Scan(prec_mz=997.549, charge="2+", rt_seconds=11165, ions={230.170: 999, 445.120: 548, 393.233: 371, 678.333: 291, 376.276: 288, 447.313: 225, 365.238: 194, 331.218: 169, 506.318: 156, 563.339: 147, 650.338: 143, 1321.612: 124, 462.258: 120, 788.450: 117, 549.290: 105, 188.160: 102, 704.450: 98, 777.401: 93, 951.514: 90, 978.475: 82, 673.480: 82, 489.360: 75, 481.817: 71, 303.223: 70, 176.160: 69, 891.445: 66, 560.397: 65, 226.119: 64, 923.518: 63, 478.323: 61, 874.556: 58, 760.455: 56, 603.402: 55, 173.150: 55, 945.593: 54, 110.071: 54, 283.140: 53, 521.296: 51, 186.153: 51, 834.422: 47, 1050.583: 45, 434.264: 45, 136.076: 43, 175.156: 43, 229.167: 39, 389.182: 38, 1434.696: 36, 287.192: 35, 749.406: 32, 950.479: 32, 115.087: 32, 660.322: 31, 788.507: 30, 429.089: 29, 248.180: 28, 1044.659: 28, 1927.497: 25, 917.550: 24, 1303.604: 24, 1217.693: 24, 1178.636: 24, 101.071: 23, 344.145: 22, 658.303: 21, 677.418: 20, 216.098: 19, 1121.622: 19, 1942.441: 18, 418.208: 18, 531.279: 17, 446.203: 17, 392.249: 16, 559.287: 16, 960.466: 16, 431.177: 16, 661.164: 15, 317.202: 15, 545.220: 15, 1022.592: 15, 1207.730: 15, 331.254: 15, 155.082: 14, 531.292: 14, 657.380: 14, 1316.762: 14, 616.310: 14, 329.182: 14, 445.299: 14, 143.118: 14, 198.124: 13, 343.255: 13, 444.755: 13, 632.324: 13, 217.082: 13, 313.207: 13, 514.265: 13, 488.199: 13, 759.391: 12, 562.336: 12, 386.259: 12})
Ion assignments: 376.276 -> y(1); 447.313 -> y(2); 560.397 -> y(3); 673.480 -> y(4); 788.507 -> y(5); 917.550 -> y(6); 1217.693 -> y(10); 1316.762 -> y(11); 331.218 -> b(1); 462.258 -> b(2); 549.290 -> b(3); 678.333 -> b(4); 777.401 -> b(5); 834.422 -> b(6); 891.445 -> b(7); 978.475 -> b(8); 1321.612 -> b(11); 1434.696 -> b(12); 531.279 -> b(3)-H2O; 660.322 -> b(4)-H2O; 759.391 -> b(5)-H2O; 960.466 -> b(8)-H2O; 1303.604 -> b(11)-H2O; 303.223 -> a(1); 434.264 -> a(2); 521.296 -> a(3); 650.338 -> a(4); 749.406 -> a(5); 950.479 -> a(8); 344.145 -> int. VED; 431.177 -> int. SVED; 230.170 -> intact tag
Candidate: (tmt)-TMSEVGGSVEDLIAK(tmt) (0.99)
Chemical formula: C80[13C]8H150N18[15N]2O29S | Protein: Cathepsin D (CTSD, P07339) | Taxon: Homo sapiens

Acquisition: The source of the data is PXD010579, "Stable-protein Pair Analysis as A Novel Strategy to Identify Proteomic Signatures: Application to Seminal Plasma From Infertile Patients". The sample derives from Homo sapiens. The sample: material: seminal plasma. The enzyme used for digestion was trypsin. How were the spectra acquired? On LTQ Orbitrap Velos, using HCD.